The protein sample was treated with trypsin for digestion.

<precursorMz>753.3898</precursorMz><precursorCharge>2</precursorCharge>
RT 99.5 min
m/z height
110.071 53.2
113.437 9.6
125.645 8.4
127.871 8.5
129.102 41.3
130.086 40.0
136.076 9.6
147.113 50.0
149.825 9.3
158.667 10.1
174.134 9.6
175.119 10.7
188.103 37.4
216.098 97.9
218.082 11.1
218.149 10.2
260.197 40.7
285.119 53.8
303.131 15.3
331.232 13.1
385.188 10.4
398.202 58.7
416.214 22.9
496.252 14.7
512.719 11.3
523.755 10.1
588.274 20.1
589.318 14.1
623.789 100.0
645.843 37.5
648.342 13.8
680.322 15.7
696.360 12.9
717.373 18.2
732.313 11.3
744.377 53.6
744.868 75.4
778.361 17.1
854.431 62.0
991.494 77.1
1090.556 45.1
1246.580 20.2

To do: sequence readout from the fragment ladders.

Given a precursor m/z of 753.3898 and a charge of 2+, the neutral mass equals 1504.765 Da.

y series, reading in from the C-terminus, initial value water plus a proton (19.018):
y1 147.113: +128.095 = K
y2 260.197: +113.084 = L/I
y3 331.232: +71.035 = A
y5 589.318: +258.086 = a mass that would fit E + E
y6 717.373: +128.055 = Q
y7 854.431: +137.058 = H
y8 991.494: +137.063 = H
y9 1090.556: +99.062 = V
Intact peptide (MH+) less the final y ion: 415.22 = a stretch of undetermined residues

b series, N-terminal end first, starting from the mass of a proton (1.007):
b2 216.098: +215.091 = a gap that may be N + T, or Q + S (this step gives no order)
b3 303.131: +87.033 = S
b4 416.214: +113.083 = L/I
b 1246.580: +830.366 = a stretch of undetermined residues
The whole peptide (MH+ - H2O) lies 241.18 above the last b ion, matching a gap that may be K + L/I (this step gives no order)

From these steps alone: (215.091 Da)SLVHHQ(258.086 Da)ALK. L = Leu or Ile.

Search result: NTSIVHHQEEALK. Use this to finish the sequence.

The gap of 215.091 is NT, calculated 215.091.
The gap of 258.086 is EE, calculated 258.085.
Total: 1504.763 Da calculated, 1504.765 Da from the precursor.

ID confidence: secure
Peak labels:
b11++ 623.79
b2 216.10
y8 991.49
prec-NH3++ 744.87
y7 854.43
b4-H2O 398.20
b3-H2O 285.12
prec-H2O++ 744.38
Imm-H 110.07
y1 147.11
y9 1090.56
y1-H2O 129.10
y2 260.20
y1-NH3 130.09
y11++ 645.84
a2 188.10
b4 416.21
b11 1246.58
b10++ 588.27
y6 717.37
b3 303.13
y8++ 496.25
y5 589.32
y3 331.23
y12++ 696.36
b9++ 523.76